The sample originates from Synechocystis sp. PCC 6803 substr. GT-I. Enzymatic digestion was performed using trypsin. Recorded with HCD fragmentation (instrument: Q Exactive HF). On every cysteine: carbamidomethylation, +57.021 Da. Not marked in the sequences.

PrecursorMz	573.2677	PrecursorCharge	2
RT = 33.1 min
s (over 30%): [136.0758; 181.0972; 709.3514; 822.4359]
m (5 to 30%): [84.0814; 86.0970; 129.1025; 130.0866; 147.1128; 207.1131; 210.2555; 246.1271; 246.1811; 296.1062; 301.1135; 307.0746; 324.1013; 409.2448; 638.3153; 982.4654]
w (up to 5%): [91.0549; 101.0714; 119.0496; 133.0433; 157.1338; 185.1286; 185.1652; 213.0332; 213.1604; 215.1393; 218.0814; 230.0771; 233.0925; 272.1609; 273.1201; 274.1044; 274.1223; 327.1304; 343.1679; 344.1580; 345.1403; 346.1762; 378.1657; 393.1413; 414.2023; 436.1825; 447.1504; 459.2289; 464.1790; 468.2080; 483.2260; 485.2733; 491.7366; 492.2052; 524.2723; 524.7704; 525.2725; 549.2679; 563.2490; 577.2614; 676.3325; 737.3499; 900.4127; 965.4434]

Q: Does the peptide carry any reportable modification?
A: No reportable modification.

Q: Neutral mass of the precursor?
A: The expression (m/z − 1.00728) × 2 evaluates to 1144.521 Da.

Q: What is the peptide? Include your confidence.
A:
- YCLANDYVK - almost certain

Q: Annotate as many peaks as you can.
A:
* 136.08 = imm. Y
* 822.44 = y7
* 709.35 = y6
* 86.10 = imm. L/I
* 324.10 = b2
* 147.11 = y1
* 982.47 = y8
* 638.32 = y5
* 296.11 = a2
* 246.13 = internal CL-CO
* 409.24 = y3
* 246.18 = y2
* 129.10 = y1-H2O
* 130.09 = y1-NH3
* 84.08 = imm. K-NH3
* 301.11 = internal AND
* 393.14 = internal NDY
* 464.18 = internal ANDY
* 274.12 = internal CL
* 483.23 = y8-NH3²⁺
* 185.13 = internal LA
* 346.18 = y6-H2O²⁺
* 524.27 = y4
* 491.74 = y8²⁺
* 133.04 = imm. C(cam)
* 965.44 = y8-NH3
* 230.08 = internal ND
* 157.13 = internal LA-CO
* 378.17 = internal DYV
* 492.21 = internal NDYV

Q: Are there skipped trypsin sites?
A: Zero missed sites.